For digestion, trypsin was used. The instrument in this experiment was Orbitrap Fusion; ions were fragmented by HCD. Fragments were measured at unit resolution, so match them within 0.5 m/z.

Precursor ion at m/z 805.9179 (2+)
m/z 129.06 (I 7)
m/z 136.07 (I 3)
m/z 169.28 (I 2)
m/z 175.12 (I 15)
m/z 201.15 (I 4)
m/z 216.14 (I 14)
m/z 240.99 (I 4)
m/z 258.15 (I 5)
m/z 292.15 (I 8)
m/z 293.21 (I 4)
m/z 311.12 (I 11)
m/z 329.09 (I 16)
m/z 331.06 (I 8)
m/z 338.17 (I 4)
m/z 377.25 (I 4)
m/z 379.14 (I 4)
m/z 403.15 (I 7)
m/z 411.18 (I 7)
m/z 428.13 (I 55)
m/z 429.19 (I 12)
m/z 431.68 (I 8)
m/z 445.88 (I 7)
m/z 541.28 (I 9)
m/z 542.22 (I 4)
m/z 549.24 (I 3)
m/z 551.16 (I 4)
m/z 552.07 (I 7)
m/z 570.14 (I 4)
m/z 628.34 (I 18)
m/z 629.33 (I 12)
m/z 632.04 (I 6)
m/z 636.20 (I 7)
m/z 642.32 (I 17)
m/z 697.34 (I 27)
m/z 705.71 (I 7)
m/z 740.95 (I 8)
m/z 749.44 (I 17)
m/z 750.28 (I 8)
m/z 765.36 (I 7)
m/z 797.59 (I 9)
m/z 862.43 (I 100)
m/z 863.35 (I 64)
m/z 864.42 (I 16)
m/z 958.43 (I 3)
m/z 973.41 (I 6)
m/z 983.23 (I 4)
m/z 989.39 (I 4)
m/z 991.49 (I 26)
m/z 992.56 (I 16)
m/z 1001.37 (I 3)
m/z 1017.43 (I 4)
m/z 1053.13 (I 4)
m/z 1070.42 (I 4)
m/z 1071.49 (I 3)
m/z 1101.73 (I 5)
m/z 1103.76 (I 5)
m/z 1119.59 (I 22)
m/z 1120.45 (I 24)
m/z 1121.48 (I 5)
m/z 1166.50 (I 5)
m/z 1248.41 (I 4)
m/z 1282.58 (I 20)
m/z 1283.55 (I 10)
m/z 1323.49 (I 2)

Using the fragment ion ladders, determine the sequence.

The precursor, m/z 805.9179 with charge state 2+, has neutral mass 1609.821 Da.

y series from the C-terminal end, starting value H2O + H+ (19.018):
y1 175.12: +156.10 = R
y 331.06: +155.94 = a gap (could be R, or G + V, in either order)
y 428.13: +97.07 = P
y 541.28: +113.15 = L/I
y 628.34: +87.06 = S
y 765.36: +137.02 = H
y 862.43: +97.07 = P
y 991.49: +129.06 = E
y 1119.59: +128.10 = K/Q
y 1282.58: +162.99 = Y
Last y ion to whole peptide (MH+): 328.25 = unidentified residues

In the b series, reading runs from the N-terminus and begins at a proton (1.007):
b2 201.15: +200.14 = a gap (could be A + E, or C + P, or L/I + S, or T + V, in either order)
b3 329.09: +127.94 = K/Q
b 1070.42: +741.33 = unidentified residues

Together the steps give {200.14}(K/Q)Y(K/Q)EPHSLP{155.94}R, with each open stretch written as its mass. Read L as L or I.

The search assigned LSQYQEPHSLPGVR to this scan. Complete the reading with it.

200.14 Da is LS, whose residues add up to 200.116.
155.94 Da is GV, whose residues add up to 156.090.
Whole peptide: calculated 1609.821 Da, measured 1609.821.

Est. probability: 99%
Assignments: 136.07 (imm. Y); 175.12 (y1); 201.15 (b2); 311.12 (b3-H2O); 329.09 (b3); 331.06 (y3); 411.18 (y4-NH3); 428.13 (y4); 429.19 (y4 isotope); 431.68 (y8++); 541.28 (y5); 628.34 (y6); 642.32 (y11++); 749.44 (b6 or y13++); 765.36 (y7); 862.43 (y8); 863.35 (y8 isotope); 973.41 (y9-H2O); 991.49 (y9); 992.56 (y9 isotope); 1070.42 (b9); 1071.49 (b9 isotope); 1119.59 (y10); 1166.50 (b10-NH3); 1282.58 (y11); 1283.55 (y11 isotope)